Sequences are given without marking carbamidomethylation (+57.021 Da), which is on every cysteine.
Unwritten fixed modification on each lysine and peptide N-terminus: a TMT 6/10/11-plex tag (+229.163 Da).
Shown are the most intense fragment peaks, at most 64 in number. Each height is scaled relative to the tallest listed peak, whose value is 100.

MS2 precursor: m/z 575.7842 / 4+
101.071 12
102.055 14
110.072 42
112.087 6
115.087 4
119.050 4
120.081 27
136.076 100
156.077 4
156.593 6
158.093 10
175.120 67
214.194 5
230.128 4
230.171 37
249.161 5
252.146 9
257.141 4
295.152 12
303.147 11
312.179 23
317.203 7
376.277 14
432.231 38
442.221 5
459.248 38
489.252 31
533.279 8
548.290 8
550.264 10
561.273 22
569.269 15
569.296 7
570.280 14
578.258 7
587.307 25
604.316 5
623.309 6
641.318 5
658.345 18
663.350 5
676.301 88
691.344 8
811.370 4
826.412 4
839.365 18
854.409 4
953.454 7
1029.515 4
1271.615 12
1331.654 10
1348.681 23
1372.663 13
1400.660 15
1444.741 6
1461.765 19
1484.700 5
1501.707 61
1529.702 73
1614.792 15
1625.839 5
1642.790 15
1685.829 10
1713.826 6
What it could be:
1. SDEDYLYREELAQFHR, probability 0.99
Mods: only the fixed ones | Elemental formula: C99[13C]4H151N26[15N]O33 | Monoisotopic mass: 2299.1072 Da | Precursor error: +0.2 ppm | Bond coverage: 14 of 15 | From protein: NADPH--cytochrome P450 reductase (POR, P16435) | Residues: 569-584 | Organism: Homo sapiens | Observed mass: 2299.108 Da | Residues whose order the peaks leave open: Y7-R8
Fragment assignments:
y1+	175.120
y2+	312.179
y2++	156.593
y3+	459.248
y3++	230.128
y4+	587.307
y5+	658.345
y8+	1029.515
y10+	1348.681
y11+	1461.765
b1+	317.203
b2+	432.231
b3+	561.273
b4+	676.301
b5+	839.365
b8+	1271.615
b9+	1400.660
b10+	1529.702
b11+	1642.790
b12+	1713.826
y1-NH3+	158.093
y2-NH3+	295.152
y3-NH3+	442.221
y4-H2O+	569.296
y4-NH3+	570.280
y5-NH3+	641.318
y10-NH3+	1331.654
y11-NH3+	1444.741
a3+	533.279
a5+	811.370
a9+	1372.663
a10+	1501.707
a11+	1614.792
a12+	1685.829
int(YREE)	578.258
imm Q	101.071
imm E	102.055
imm H	110.072
imm R-NH3	112.087
imm F	120.081
imm Y	136.076
whole tag	230.171

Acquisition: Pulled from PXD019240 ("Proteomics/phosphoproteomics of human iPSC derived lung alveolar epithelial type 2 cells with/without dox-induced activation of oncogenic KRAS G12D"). Taxonomy: Homo sapiens. Sample details: strain: iPSC line with NKX2-1 GFP and SFTPC tdTomato reporters; material: iPSC-derived alveolar epithelial type 2 cells; genotype: doxycycline-inducible KRAS G12D in AAVS1; extract: whole proteome; tmt mix: doxycycline vs vehicle. Digestion: trypsin. The mass spectrometer used for acquisition was Q Exactive HF-X. These are deconvoluted peaks, so an ion of higher charge, the precursor included, can appear at its 1+ m/z.